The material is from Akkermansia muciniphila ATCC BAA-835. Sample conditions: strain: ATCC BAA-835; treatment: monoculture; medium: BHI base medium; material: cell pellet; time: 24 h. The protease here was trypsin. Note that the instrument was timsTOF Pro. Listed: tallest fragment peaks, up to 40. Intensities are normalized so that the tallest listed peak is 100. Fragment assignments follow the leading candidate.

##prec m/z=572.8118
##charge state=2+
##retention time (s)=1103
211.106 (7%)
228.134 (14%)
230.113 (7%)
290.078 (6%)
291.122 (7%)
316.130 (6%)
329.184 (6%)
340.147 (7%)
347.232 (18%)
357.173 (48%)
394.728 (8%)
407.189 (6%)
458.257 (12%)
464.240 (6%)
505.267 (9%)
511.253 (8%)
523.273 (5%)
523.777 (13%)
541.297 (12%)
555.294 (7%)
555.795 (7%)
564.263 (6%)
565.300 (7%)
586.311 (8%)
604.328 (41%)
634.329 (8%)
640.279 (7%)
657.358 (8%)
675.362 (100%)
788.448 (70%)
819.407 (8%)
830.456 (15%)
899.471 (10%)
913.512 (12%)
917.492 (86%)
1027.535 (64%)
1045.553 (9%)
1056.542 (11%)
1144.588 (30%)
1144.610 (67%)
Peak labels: {"y3 +SLK": 347.232, "y5 +EQ": 604.328, "y6 +A": 675.362, "y7 +I": 788.448, "y7++": 394.728, "y8 +E": 917.492, "y9 +Q": 1045.553, "y9++": 523.273, "b2 +VQ": 228.134, "b3 +E": 357.173, "b5 +IA": 541.297, "y4-NH3": 458.257, "y5-H2O": 586.311, "y6-H2O": 657.358, "y8-H2O": 899.471, "y9-H2O": 1027.535, "b2-NH3": 211.106, "b3-NH3": 340.147, "a3": 329.184, "precursor": 1144.610}
Match: VQEIAEQSLK (0.99)
Modifications: none
Chemical formula: C49H85N13O18
Intensity explained: 76%
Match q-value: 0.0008
Observed mass: 1143.609 Da
Residues whose order the peaks leave open: E6-Q7, S8-K10